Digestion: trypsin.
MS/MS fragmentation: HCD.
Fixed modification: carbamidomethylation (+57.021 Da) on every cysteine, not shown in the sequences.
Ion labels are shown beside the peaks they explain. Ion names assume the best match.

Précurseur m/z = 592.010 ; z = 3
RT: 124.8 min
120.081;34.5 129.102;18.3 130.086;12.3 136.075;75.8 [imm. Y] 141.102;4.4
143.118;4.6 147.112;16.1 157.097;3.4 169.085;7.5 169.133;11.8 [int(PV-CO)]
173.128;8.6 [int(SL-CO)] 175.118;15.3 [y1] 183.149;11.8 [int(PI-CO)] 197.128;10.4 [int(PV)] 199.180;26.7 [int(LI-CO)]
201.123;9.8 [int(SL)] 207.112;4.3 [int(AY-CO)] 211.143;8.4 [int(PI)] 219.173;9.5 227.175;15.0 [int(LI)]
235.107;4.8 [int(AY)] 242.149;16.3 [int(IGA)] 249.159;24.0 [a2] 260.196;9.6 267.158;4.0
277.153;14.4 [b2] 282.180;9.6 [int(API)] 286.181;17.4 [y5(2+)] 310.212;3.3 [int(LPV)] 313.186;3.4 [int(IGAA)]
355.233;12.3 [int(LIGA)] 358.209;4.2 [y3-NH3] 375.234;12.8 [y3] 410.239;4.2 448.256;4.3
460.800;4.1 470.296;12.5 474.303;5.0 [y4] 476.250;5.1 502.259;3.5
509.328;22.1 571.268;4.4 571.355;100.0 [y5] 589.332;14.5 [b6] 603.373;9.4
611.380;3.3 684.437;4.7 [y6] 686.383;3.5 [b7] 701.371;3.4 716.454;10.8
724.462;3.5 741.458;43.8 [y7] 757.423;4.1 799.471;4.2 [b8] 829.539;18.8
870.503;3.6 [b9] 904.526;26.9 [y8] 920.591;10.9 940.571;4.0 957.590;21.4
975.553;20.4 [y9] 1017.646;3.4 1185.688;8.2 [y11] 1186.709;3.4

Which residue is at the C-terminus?
Arginine (R).

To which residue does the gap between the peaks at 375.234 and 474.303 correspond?
Observed 99.069, residue mass 99.068, matched to valine (V).

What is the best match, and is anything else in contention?
YLIGAAPIAYGLPVSLR (confidence 99%)

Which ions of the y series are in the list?
y1, y3, y4, y5, y6, y7, y8, y9 and y11.

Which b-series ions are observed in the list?
b2, b6, b7, b8 and b9.

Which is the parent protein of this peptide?
Separin (ESPL1, Q14674), residues 2104 to 2120.

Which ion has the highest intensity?
m/z 571.355 is identified as y5, representing the last 5 residues (PVSLR), charge 1+.